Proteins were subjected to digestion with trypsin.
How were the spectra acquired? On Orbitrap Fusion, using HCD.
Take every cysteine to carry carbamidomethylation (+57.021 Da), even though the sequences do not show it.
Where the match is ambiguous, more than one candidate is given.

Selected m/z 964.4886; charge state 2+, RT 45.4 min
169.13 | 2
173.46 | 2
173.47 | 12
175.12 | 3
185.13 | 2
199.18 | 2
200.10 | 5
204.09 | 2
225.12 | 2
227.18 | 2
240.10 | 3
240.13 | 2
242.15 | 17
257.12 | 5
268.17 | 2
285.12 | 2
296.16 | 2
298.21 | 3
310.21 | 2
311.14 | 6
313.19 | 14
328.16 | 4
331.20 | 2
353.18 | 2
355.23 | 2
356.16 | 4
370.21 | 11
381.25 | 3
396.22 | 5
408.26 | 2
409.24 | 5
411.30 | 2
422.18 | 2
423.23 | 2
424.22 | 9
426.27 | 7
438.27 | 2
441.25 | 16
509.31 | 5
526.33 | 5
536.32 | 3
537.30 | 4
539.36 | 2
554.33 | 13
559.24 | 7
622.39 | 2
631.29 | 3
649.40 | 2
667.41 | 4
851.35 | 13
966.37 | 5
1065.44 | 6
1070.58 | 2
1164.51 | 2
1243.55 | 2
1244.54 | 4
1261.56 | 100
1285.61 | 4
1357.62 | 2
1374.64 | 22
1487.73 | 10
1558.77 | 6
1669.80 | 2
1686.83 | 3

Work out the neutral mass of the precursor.
Multiplying (m/z − 1.00728) by 2 gives a neutral mass of 1926.963 Da.

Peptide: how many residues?
Its length is 16 residues.

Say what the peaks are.
175.12,y1 +R
422.18,y3 +CS
559.24,y4 +H
851.35,y6 +YE
966.37,y7 +D
1065.44,y8 +V
1164.51,y9 +V
1261.56,y10 +P
631.29,y10(2+)
1374.64,y11 +L
1487.73,y12 +L
1558.77,y13 +A
1686.83,y14 +Q
242.15,b2 +LQ
370.21,b3 +Q
441.25,b4 +A
554.33,b5 +L
667.41,b6 +L
1243.55,y10-H2O
1244.54,y10-NH3
1357.62,y11-NH3
1669.80,y14-NH3
225.12,b2-NH3
353.18,b3-NH3
423.23,b4-H2O
424.22,b4-NH3
536.32,b5-H2O
537.30,b5-NH3
649.40,b6-H2O
526.33,a5
185.13,internal AL
199.18,internal LL-CO
200.10,internal QA
227.18,internal LL
257.12,internal QQ
298.21,internal ALL
310.21,internal LPV
313.19,internal QAL
328.16,internal QQA
426.27,internal QALL

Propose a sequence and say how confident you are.
LQQALLPVVDYEHCSR
Confidence: firm

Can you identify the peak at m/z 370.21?
The peak at m/z 370.21 comes from b3, that is, the first 3 residues (LQQ), charge 1+.

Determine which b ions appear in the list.
b2, b3, b4, b5 and b6.

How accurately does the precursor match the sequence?
m/z calculated: 964.4884. Resulting error: +0.2 ppm.

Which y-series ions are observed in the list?
y1, y3, y4, y6, y7, y8, y9, y10, y11, y12, y13 and y14.